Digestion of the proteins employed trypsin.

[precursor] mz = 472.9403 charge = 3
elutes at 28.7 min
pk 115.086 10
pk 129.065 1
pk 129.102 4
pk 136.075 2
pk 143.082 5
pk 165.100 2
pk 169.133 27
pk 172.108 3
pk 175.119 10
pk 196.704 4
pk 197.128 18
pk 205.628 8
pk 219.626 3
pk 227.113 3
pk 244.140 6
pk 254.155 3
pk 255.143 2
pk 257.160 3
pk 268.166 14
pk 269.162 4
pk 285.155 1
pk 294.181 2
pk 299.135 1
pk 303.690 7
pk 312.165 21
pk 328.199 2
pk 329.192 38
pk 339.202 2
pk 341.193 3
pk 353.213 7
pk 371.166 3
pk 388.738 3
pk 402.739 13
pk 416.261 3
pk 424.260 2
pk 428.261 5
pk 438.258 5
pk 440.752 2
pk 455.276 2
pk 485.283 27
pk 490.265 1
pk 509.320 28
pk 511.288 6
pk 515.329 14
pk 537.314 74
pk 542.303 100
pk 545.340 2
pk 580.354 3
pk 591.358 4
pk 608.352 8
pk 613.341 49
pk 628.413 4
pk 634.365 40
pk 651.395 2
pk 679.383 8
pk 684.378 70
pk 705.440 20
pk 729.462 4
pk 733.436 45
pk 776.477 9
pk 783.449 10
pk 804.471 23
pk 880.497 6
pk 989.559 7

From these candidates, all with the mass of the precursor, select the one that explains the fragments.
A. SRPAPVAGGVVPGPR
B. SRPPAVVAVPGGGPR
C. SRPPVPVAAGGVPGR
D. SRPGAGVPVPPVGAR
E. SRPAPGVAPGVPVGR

Candidate C: SRPPVPVAAGGVPGR.

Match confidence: 99%
Assignments: 542.303 is y6, 537.314 is b5, 684.378 is y8, 613.341 is y7, 733.436 is b7, 634.365 is b6, 329.192 is y3, 509.320 is a5, 169.133 is internal PV-CO, 485.283 is y5, 804.471 is b8, 312.165 is y3-NH3, 705.440 is a7, 197.128 is internal PV, 268.166 is internal PVA, 402.739 is b8++, 115.086 is internal AA-CO, 783.449 is y9, 175.119 is y1, 776.477 is a8, 989.559 is b11, 244.140 is b2, 880.497 is y10, 428.261 is y4, 438.258 is b9++, 143.082 is internal AA, 269.162 is b5++, 341.193 is b3, 227.113 is b2-NH3, 219.626 is b4++, 294.181 is internal PPV, 339.202 is internal PVAA, 440.752 is y10++, 165.100 is y3++, 129.065 is internal AG, 285.155 is internal AGGV
Probable co-eluting peptide: GGTTIVQLR, 2+, precursor 472.78. Ions: 416.261 is y3, 515.329 is y4, 628.413 is y5, 729.462 is y6